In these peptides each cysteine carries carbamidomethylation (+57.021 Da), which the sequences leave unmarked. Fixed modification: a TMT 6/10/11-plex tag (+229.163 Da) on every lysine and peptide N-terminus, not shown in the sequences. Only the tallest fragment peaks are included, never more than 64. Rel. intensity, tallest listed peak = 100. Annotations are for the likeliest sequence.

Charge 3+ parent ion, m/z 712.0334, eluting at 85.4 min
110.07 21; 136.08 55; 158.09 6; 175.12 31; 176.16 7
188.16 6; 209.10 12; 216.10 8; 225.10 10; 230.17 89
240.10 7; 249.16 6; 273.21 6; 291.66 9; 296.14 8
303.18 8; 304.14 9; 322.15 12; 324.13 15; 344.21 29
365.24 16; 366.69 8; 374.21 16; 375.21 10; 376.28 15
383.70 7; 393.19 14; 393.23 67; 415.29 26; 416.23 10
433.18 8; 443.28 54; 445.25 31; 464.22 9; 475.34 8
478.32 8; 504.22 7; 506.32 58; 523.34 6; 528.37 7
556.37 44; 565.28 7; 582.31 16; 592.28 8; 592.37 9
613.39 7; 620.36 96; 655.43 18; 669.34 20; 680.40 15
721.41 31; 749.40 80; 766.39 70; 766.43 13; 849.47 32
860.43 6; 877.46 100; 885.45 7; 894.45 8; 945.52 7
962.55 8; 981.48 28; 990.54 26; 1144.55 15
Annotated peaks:
y1 +R	175.12
y2 +Q	303.18
y3 +A	374.21
y4 +A	445.25
y5 +H	582.31
y5^2	291.66
y6 +S	669.34
y7 +P	766.39
y7^2	383.70
y8 +Q	894.45
y9 +S	981.48
y10 +Y	1144.55
b1 +Y	393.23
b2 +L	506.32
b3 +N	620.36
b4 +E	749.40
b5 +Q	877.46
b6 +L	990.54
y1-17	158.09
y5-17	565.28
b5-17	860.43
a1	365.24
a2	478.32
a3	592.37
a4	721.41
a5	849.47
a6	962.55
HA internal	209.10
SQ internal	216.10
SH internal	225.10
SHA internal	296.14
PSH-18 internal	304.14
PSH internal	322.15
PSHA internal	393.19
PSHAA internal	464.22
PSHAAQ internal	592.28
Imm-H	110.07
Imm-Y	136.08
intact tag	230.17
Candidate: YLNEQLYSQPSHAAQR
P(correct): 99%
Runners-up: none in contention
Chemical formula: C91[13C]4H145N26[15N]O29
Calculated mass: 2133.0806 Da
Intensity explained: 75%
Neutral mass: 2133.078 Da

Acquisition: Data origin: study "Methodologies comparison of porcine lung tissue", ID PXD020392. This one is from Sus scrofa domesticus. The sample: material: lung tissue; tmt mix: control and hydrogen sulfide inhalation lung samples; fraction: fraction 4. Digestion protease: trypsin. Instrument and fragmentation method: Orbitrap Fusion Lumos, HCD.